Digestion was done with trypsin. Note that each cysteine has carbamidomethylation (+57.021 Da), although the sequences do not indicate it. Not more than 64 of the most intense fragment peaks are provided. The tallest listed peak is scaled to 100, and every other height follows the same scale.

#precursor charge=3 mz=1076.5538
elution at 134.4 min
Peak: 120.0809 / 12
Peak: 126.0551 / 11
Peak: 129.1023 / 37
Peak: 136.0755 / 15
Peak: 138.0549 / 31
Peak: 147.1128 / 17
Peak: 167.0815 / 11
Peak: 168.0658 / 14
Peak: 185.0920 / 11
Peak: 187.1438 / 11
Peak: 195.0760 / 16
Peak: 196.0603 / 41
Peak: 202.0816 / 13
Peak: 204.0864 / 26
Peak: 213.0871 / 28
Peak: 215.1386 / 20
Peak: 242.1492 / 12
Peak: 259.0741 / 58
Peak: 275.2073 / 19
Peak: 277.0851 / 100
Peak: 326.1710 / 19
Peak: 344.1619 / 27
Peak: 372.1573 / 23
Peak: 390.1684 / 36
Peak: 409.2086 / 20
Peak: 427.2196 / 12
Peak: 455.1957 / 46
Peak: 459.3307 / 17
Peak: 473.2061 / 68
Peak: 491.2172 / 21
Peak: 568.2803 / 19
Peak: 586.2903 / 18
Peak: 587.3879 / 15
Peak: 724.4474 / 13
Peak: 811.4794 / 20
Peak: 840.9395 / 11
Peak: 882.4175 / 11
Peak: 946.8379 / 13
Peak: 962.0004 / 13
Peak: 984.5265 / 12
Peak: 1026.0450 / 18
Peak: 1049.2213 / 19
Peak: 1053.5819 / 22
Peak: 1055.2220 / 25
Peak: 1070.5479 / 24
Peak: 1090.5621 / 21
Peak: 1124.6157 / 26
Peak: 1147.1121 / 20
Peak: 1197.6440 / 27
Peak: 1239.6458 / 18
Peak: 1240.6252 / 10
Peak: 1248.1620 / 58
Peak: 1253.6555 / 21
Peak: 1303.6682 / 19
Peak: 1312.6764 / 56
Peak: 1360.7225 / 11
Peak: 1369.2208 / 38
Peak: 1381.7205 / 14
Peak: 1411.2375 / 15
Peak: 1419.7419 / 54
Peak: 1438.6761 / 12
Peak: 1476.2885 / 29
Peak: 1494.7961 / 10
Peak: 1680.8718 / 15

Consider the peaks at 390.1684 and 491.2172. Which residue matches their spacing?
The gap equals 101.0488 and corresponds to threonine (T), which has a residue mass of 101.0477.

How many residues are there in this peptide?
The peptide has 28 residues.

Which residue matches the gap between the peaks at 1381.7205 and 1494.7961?
The gap amounts to 113.0756; the matching residue is leucine or isoleucine (L/I) at residue mass 113.0841.

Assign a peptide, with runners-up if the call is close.
- EM[Oxidation]ITLETTLEKLEGELQEANQSHQALKK (prob. 0.99)

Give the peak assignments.
mz,ion
147.1128,y1
275.2073,y2
459.3307,y4
587.3879,y5
724.4474,y6
811.4794,y7
1053.5819,y9
1124.6157,y10
1253.6555,y11
1381.7205,y12
1494.7961,y13
1680.8718,y15
840.9395,y15++
962.0004,y17++
1026.0450,y18++
1090.5621,y19++
1147.1121,y20++
1197.6440,y21++
1248.1620,y22++
1312.6764,y23++
1369.2208,y24++
1419.7419,y25++
946.8379,y25+++
1476.2885,y26++
984.5265,y26+++
277.0851,b2
390.1684,b3
491.2172,b4
129.1023,y1-H2O
1239.6458,y22-NH3++
1303.6682,y23-H2O++
1360.7225,y24-NH3++
1411.2375,y25-NH3++
213.0871,b2-CH4SO
259.0741,b2-H2O
326.1710,b3-CH4SO
372.1573,b3-H2O
427.2196,b4-CH4SO
473.2061,b4-H2O
586.2903,b5-H2O
1055.2220,precursor-CH4SO+++
1070.5479,precursor-H2O+++
187.1438,internal IT-CO
215.1386,internal IT
242.1492,internal LQ